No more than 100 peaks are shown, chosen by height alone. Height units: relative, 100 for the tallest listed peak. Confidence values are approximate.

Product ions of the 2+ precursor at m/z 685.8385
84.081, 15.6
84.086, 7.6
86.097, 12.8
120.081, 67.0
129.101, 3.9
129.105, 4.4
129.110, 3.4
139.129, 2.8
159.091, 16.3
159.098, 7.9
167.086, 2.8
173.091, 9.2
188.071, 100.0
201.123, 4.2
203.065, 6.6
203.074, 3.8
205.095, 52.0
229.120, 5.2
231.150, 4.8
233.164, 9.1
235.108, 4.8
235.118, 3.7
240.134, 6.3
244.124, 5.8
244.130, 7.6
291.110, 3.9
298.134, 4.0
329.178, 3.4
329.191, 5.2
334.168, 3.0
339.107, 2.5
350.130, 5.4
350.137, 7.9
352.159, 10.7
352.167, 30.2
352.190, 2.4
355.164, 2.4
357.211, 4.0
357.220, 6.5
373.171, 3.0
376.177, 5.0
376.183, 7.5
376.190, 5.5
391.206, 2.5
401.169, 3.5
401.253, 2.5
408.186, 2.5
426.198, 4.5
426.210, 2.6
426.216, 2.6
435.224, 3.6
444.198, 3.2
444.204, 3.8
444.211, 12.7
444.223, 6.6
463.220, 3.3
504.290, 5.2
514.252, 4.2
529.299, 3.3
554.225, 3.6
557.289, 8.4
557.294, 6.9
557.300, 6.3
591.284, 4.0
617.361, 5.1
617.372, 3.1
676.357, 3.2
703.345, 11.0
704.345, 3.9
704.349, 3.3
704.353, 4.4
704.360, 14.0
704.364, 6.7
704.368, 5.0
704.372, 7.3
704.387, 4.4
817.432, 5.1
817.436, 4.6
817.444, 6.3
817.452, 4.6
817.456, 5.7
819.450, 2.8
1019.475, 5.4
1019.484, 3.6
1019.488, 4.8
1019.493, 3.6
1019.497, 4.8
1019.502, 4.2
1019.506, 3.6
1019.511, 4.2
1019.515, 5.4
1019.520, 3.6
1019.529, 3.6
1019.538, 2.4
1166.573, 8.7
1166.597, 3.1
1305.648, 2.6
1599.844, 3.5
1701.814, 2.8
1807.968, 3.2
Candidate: AEKDLFISDFW (near certain, 99%)
Precursor mass error: +5.1 ppm
Backbone bonds with an ion: 7 of 10
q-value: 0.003
Taxon: Homo sapiens
Fragment ions:
| m/z | ion |
|---|---|
| 120.081 | immonium F |
| 205.095 | y1 |
| 352.167 | y2 |
| 159.091 | immonium W |
| 84.081 | immonium K-NH3 |
| 704.360 | b6 |
| 86.097 | immonium L/I |
| 444.211 | b4 |
| 173.091 | a2 |
| 1166.573 | b10 |
| 350.137 | SDF internal |
| 557.294 | b5 |
| 444.223 | b8-NH3++ |
| 817.444 | b7 |
| 376.190 | DLF internal |
| 426.198 | b4-H2O |
| 357.211 | KDL internal |
| 554.225 | y4 |
| 1019.506 | b9 |
| 329.178 | b3 |
| 463.220 | FISD internal |
| 529.299 | a5 |
| 373.171 | EKD internal |
| 355.164 | EKD-H2O internal |

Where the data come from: The sample under study is from Homo sapiens. Digestion protocol: none (no protease). Data acquired on TripleTOF 5600.